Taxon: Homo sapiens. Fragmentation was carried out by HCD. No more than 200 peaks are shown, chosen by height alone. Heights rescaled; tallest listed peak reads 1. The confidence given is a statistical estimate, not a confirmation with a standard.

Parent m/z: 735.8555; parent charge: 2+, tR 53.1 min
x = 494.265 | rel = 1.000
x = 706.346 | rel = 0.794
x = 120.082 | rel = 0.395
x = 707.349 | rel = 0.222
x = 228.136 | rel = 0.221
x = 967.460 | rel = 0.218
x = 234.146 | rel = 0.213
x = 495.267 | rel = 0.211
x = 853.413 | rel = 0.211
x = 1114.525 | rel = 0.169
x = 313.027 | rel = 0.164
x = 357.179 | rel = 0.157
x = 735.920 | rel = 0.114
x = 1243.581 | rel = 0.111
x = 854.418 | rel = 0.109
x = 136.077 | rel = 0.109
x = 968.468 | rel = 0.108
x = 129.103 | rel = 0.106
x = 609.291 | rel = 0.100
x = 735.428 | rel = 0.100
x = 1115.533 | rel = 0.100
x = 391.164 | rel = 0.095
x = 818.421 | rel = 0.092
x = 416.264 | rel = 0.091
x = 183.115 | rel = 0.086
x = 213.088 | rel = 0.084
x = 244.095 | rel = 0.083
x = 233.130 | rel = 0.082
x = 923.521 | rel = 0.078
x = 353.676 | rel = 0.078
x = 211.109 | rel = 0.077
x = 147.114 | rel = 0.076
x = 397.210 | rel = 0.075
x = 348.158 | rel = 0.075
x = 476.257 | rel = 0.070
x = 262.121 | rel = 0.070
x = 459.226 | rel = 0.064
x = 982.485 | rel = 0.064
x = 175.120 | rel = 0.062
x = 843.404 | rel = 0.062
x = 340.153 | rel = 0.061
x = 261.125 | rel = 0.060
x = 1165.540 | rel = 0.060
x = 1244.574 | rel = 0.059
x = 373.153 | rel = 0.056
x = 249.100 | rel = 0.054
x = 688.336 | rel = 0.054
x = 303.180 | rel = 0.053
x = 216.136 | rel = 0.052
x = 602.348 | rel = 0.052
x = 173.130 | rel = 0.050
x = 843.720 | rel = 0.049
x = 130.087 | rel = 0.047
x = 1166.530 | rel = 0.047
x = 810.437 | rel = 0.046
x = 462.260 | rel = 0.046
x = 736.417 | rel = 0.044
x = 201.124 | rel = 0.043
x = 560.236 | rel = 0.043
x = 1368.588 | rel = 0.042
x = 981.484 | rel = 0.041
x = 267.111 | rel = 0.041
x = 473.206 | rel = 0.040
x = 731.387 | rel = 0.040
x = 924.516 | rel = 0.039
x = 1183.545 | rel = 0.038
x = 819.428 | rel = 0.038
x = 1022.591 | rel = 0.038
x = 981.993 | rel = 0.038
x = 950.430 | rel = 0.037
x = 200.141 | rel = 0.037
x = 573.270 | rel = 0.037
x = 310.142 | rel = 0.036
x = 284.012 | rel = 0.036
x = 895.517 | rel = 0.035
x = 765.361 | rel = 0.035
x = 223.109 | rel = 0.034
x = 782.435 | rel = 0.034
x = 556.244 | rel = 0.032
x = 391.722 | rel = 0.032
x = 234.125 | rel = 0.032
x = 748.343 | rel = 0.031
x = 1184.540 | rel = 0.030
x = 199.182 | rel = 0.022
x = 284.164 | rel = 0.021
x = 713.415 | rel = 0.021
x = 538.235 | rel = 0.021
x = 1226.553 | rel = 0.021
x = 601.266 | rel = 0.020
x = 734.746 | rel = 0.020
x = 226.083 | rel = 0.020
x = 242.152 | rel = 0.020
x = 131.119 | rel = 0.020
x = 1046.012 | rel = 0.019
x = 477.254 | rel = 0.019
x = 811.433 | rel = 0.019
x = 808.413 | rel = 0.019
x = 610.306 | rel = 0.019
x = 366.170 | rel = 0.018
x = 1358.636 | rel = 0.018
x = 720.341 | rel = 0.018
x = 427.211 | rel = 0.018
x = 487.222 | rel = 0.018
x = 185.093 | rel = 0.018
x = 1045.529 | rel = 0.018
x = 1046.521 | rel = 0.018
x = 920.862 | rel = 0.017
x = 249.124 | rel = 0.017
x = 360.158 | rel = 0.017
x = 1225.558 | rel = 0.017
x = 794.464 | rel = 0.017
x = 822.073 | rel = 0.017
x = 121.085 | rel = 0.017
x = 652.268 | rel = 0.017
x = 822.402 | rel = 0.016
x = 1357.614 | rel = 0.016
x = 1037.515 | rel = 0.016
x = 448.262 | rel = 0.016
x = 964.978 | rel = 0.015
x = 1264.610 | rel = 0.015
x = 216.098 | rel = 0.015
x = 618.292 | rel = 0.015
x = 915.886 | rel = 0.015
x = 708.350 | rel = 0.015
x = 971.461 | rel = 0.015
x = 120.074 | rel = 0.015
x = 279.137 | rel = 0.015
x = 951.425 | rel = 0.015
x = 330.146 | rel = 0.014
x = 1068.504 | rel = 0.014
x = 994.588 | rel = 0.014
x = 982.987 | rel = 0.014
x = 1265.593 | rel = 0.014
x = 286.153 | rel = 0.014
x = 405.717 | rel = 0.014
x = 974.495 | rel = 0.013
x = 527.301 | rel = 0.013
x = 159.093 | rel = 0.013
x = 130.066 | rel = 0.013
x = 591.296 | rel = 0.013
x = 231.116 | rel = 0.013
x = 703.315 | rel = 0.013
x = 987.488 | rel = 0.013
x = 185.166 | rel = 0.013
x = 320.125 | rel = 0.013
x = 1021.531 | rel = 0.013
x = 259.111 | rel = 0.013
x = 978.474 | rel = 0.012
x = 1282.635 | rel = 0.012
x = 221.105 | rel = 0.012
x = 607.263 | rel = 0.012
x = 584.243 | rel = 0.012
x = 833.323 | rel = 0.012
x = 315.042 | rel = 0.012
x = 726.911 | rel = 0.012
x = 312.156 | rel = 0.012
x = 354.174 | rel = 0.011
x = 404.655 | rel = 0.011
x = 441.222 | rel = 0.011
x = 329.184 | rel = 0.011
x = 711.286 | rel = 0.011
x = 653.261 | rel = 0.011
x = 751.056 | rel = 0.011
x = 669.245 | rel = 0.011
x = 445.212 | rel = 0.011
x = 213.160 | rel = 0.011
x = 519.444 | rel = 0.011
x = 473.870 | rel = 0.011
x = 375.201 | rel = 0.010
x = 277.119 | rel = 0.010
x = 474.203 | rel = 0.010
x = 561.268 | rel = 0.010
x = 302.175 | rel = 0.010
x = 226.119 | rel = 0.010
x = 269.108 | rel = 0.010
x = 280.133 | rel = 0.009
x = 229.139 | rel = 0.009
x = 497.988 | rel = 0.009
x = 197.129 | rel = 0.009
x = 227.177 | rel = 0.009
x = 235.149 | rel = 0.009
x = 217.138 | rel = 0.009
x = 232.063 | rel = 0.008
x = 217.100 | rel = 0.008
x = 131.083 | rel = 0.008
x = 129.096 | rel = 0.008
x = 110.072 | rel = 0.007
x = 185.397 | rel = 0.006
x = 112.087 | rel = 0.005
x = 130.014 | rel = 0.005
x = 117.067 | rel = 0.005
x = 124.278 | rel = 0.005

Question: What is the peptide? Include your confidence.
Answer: LNEFNFPDPYSK
Probability: 0.99

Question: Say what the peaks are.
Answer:
imm F 120.08
imm F isotope 121.09
y1-H2O 129.10
y1-NH3 130.09
imm Y 136.08
y1 147.11
int(PD-CO) 185.09
a2 200.14
b2-NH3 211.11
int(PD) 213.09
int(NE-CO) 216.10
y2-H2O 216.14
y2-H2O isotope 217.14
int(NE-H2O) 226.08
b2 228.14
b2 isotope 229.14
int(PY-CO) 233.13
int(FN-CO) 234.13
y2 234.15
y2 isotope 235.15
int(NE) 244.10
int(EF-CO) 249.12
int(EF-H2O) 259.11
int(PY) 261.13
int(FN) 262.12
int(EF) 277.12
int(PDP) 310.14
a3 329.18
int(PYS-H2O) 330.15
b3-NH3 340.15
int(PYS) 348.16
y6^2 353.68
y6^2 isotope 354.17
b3 357.18
int(FPD) 360.16
int(NEF-H2O) 373.15
int(NEF) 391.16
y3 397.21
y7^2 427.21
int(PDPY) 473.21
int(NFPD) 474.20
y4-H2O 476.26
b4-NH3 487.22
y4 494.27
y4 isotope 495.27
int(EFNF) 538.24
int(PDPYS) 560.24
b5-NH3 601.27
y5 609.29
b5 618.29
y6-H2O 688.34
y6 706.35
y6 isotope 707.35
y6 2nd isotope 708.35
b6 765.36
y7 853.41
y7 isotope 854.42
y8-NH3 950.43
y8-NH3 isotope 951.43
y8 967.46
y8 isotope 968.47
y9 1114.53
y9 isotope 1115.53
y10-H2O 1225.56
y10-NH3 1226.55
y10 1243.58
y10 isotope 1244.57
y11 1357.61

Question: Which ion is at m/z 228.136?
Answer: The signal at m/z 228.136 corresponds to b2, namely the first 2 residues (LN), charge 1+.

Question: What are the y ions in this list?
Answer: y1, y2, y3, y4, y5, y6, y7, y8, y9, y10 and y11.

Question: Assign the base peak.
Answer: The peak at m/z 494.265 is the ion y4, which here means the last 4 residues (PYSK), charge 1+.